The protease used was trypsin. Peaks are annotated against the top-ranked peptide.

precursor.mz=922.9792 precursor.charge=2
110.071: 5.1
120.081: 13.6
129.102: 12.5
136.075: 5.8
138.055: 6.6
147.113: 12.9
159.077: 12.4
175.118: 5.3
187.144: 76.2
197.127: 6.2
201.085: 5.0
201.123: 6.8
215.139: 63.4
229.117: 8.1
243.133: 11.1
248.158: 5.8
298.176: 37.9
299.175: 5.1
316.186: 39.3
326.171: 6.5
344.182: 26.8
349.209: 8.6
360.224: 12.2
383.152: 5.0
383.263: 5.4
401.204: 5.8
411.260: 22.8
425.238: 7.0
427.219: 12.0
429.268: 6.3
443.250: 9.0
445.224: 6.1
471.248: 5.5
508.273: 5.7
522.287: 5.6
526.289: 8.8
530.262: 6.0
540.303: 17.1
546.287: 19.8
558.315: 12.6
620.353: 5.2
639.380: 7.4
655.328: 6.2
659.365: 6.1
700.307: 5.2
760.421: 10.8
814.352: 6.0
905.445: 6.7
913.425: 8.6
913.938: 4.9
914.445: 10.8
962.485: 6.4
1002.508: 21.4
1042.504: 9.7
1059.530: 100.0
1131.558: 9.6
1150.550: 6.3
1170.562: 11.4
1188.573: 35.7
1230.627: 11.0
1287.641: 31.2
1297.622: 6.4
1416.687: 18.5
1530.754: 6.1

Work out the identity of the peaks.
147.113: y1 +K | 360.224: y3 +NV | 546.287: y4 +E(cam) | 659.365: y5 +I | 760.421: y6 +T | 962.485: y8 +SD | 1059.530: y9 +P | 530.262: y9²⁺ | 1188.573: y10 +E | 1287.641: y11 +V | 1416.687: y12 +E | 215.139: b2 +TI | 316.186: b3 +T | 429.268: b4 +L | 558.315: b5 +E | 129.102: y1-H2O | 1042.504: y9-NH3 | 1170.562: y10-H2O | 197.127: b2-H2O | 298.176: b3-H2O | 411.260: b4-H2O | 540.303: b5-H2O | 639.380: b6-H2O | 187.144: a2 | 201.123: internal-EV-CO | 229.117: internal-EV | 243.133: internal-LE | 326.171: internal-VEP | 344.182: internal-TLE | 401.204: internal-TIE(cam) | 443.250: internal-TLEV

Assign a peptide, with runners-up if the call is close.
TITLEVEPSDTIE(cam)NVK
Probability: 0.90

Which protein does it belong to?
Ubiquitin-ribosomal protein eS31 fusion protein (Rps27a, P62983), residues 12 to 27 (other genes whose proteins hold it: 6).

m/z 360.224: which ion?
For m/z 360.224, the assignment is y3: the last 3 residues (NVK), charge 1+.

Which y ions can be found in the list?
y1, y3, y4, y5, y6, y8, y9, y10, y11 and y12.

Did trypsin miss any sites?
Zero.